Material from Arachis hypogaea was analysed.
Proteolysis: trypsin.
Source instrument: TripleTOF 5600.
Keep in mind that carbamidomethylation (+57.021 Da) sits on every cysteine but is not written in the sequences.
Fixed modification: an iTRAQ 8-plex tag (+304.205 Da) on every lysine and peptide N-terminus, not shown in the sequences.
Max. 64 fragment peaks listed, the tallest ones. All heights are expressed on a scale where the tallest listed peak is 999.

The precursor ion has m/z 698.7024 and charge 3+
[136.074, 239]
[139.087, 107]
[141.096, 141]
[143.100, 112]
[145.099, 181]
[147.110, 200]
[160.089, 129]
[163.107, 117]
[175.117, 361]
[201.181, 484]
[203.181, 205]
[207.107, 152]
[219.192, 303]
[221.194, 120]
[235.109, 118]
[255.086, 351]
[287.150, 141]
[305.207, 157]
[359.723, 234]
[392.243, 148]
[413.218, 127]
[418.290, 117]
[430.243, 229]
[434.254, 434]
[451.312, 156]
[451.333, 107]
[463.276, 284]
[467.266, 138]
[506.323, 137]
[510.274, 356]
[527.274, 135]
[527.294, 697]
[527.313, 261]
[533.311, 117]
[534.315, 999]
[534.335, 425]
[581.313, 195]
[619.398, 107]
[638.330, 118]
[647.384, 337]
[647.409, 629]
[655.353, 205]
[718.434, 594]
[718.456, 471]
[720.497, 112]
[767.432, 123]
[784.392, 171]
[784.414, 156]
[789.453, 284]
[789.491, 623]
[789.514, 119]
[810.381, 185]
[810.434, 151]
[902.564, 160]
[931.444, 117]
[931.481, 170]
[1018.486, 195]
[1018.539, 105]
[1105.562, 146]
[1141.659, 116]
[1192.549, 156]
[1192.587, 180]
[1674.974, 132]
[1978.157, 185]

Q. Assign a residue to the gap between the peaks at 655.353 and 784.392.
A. They sit 129.039 apart, and that matches glutamate (E) (residue mass 129.043).

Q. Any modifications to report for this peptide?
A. No modification to report.

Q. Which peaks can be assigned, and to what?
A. {"175.12": "y1 +R", "430.24": "y4 +PSA", "527.29": "y5 +P", "655.35": "y6 +Q", "784.39": "y7 +E", "931.48": "y8 +F", "1018.49": "y9 +S", "1192.55": "y11 +SS", "392.24": "b1 +S", "463.28": "b2 +A", "534.32": "b3 +A", "647.41": "b4 +I", "718.43": "b5 +A", "789.49": "b6 +A", "902.56": "b7 +L", "413.22": "y4-NH3", "207.11": "y4-NH3^2", "510.27": "y5-NH3", "638.33": "y6-NH3", "506.32": "a3", "235.11": "internal SF"}

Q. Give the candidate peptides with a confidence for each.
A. SAAIAALSSSFEQPPSAR 0.99

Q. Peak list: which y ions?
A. y1, y4, y5, y6, y7, y8, y9 and y11.

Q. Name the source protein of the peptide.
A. HP domain-containing protein (Ahy_A04g020442, A0A445DHP5), residues 827 to 844.

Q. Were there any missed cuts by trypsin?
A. No, none.